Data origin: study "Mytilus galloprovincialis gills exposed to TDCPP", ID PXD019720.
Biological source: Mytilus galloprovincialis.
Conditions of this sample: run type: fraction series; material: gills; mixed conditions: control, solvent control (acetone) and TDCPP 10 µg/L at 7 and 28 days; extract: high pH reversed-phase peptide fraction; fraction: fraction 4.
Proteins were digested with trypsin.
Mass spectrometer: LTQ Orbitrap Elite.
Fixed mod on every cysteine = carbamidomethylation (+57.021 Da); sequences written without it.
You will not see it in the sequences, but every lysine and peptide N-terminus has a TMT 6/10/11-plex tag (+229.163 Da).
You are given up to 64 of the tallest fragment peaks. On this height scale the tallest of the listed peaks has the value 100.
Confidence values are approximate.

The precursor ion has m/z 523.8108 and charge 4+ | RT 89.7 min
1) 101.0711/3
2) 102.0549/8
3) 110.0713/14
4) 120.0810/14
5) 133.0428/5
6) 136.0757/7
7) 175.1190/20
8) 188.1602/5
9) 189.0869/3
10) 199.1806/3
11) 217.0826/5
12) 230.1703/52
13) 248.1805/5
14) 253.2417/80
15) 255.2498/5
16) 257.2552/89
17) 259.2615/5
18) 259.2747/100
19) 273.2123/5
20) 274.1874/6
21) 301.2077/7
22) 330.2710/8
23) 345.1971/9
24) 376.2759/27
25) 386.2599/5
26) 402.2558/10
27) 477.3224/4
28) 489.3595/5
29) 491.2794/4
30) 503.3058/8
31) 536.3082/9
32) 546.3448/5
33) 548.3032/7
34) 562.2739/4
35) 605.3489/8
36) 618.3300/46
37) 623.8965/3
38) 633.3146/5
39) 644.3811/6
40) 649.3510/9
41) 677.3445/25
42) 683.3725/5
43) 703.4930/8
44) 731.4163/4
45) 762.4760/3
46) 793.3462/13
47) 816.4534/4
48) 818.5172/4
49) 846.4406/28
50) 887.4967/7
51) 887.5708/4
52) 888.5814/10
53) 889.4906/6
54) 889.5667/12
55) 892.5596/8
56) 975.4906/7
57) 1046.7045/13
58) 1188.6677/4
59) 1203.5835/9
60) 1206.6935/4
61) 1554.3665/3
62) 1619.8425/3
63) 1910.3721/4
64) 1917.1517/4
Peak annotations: 175.1190 is y1 +R | 623.8965 is y6++ | 301.2077 is b1 +A | 402.2558 is b2 +T | 503.3058 is b3 +T | 618.3300 is b4 +D | 731.4163 is b5 +L | 846.4406 is b6 +D | 975.4906 is b7 +E | 1203.5835 is b9 +LD | 273.2123 is a1 | 102.0549 is immonium E | 230.1703 is cleaved tag
Matches:
  ATTDLDELDKKR, 99%
PTMs: only the fixed ones | Calculated monoisotopic mass: 2091.2144 Da | Bonds covered: 9 of 11 | Precursor neutral mass: 2091.214 Da | Order not shown by the fragments: L8-D9